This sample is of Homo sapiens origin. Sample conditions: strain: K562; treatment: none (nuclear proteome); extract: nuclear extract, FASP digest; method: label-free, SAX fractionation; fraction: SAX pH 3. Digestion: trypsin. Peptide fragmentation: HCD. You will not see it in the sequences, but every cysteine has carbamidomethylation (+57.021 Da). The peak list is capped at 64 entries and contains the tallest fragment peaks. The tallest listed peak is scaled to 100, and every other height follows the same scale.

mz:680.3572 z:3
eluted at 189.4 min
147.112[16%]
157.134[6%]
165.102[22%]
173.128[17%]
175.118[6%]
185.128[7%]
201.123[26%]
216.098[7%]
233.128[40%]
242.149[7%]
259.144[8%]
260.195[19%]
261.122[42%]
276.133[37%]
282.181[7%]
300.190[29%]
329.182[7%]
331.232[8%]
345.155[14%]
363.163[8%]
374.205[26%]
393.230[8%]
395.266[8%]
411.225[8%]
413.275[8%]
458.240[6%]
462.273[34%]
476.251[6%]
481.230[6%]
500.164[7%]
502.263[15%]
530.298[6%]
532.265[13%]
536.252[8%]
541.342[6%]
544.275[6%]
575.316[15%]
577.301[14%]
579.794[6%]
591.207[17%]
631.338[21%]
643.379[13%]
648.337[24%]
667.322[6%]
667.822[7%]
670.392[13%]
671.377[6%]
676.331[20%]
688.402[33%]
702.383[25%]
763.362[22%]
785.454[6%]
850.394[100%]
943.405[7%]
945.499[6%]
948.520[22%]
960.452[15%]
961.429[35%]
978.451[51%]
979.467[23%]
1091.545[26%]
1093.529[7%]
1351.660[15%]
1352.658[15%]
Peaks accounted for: y1 (147.112) | internal AL-CO (157.134) | internal SL-CO (173.128) | internal AL (185.128) | internal SL (201.123) | internal QS (216.098) | internal PY-CO (233.128) | internal LQ (242.149) | y2 (260.195) | internal PY (261.122) | b2 (276.133) | internal SLV-H2O (282.181) | internal SLV (300.190) | internal QSL (329.182) | y3 (331.232) | b3-H2O (345.155) | b3 (363.163) | internal LPY (374.205) | internal SLVL (413.275) | b4-H2O (458.240) | y4 (462.273) | b4 (476.251) | internal PYLQ (502.263) | b5 (575.316) | y5 (577.301) | y6 (648.337) | y12-H2O++ (667.322) | y12-NH3++ (667.822) | b6-H2O (670.392) | b6-NH3 (671.377) | y12++ (676.331) | b6 (688.402) | y7 (763.362) | b7 (785.454) | y8 (850.394) | b8 (948.520) | y9-H2O (960.452) | y9-NH3 (961.429) | y9 (978.451) | y10 (1091.545) | y12 (1351.660) | y12 M+1 (1352.658)
Candidates: {"FQSLVLPYLQSDADMALK": "very strong"}
Modifications: none | Chemical formula: C93H147N21O28S | Precursor error: +2.6 ppm | Share of listed intensity explained: 78% | Bond coverage: 16 of 17 | Order taken from the database: F1-Q2